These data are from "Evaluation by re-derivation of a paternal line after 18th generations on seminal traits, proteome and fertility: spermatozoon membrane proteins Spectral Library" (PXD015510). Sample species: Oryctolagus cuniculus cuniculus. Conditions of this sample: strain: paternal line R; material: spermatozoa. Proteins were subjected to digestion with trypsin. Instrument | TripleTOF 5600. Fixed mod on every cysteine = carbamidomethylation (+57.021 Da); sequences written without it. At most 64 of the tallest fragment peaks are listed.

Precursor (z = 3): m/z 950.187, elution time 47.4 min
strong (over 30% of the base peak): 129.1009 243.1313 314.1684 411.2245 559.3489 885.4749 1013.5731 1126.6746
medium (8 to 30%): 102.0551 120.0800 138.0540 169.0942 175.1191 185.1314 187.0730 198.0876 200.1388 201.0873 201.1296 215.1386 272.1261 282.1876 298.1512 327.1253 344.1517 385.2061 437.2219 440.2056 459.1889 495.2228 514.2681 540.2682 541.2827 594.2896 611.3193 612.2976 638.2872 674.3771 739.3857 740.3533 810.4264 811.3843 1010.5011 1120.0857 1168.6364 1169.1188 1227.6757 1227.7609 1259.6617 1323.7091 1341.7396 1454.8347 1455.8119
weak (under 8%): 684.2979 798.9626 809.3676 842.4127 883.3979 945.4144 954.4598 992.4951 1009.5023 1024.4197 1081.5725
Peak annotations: y1 = 175.12 | y5 = 559.35 | y6 = 674.38 | y8 = 885.47 | y9 = 1013.57 | y10 = 1126.67 | y12 = 1341.74 | y13 = 1454.83 | y15(2+) = 798.96 | y21(2+) = 1120.09 | y22(2+) = 1168.64 | b2 = 243.13 | b3 = 314.17 | b4 = 385.21 | y24-NH3(2+) = 1259.66 | a2 = 215.14 | internal AK = 200.14 | internal EA = 201.09 | internal PALE = 411.22 | internal PNDIAT = 612.30 | E immonium = 102.06
Top hit: LEAAKPALEEAEAALNTIKPNDIATVR
How sure: 0.99
Formula: C124H210N34O42; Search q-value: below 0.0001; Source protein: Dynein axonemal heavy chain 8 (DNAH8, G1T585); Protein positions: 3146-3172; Neutral mass: 2847.539 Da; Order taken from the database: L1-E2, A7-E12, N16-T17, P20-N21, I23-V26